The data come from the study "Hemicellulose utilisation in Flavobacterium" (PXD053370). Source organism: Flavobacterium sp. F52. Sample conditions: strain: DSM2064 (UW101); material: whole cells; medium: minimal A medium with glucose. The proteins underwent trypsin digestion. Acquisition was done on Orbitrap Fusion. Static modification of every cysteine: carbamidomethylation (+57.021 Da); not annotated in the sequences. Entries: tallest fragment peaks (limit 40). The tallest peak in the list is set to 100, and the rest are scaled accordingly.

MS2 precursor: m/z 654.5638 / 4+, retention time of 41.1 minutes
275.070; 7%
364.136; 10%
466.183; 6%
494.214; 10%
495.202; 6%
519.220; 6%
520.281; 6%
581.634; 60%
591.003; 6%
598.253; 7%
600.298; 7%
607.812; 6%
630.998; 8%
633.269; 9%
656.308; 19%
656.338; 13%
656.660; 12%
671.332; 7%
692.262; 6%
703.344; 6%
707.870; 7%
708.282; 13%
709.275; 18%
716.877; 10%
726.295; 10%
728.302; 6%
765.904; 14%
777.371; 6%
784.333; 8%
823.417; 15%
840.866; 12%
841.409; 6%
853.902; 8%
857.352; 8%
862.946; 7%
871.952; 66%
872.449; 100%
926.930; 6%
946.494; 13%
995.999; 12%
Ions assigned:
| m/z | ion |
|---|---|
| 765.904 | y12^2 |
| 823.417 | y13^2 |
| 871.952 | y14^2 |
| 581.634 | y14^3 |
| 995.999 | y16^2 |
| 364.136 | b3 |
| 726.295 | b6 |
| 707.870 | y11-17^2 |
| 862.946 | y14-18^2 |
| 708.282 | b6-18 |
| 709.275 | b6-17 |
| 872.449 | y14^2 13C |
Candidate peptides: {"TMMNFTFPDVEDEVWKEQLKK": "90%"}
Modified residues: none; Error: -7.1 ppm; Matched intensity: 59%; Bonds covered: 6 of 20; Residues whose order the peaks leave open: T1-M3, N4-F5, V10-K21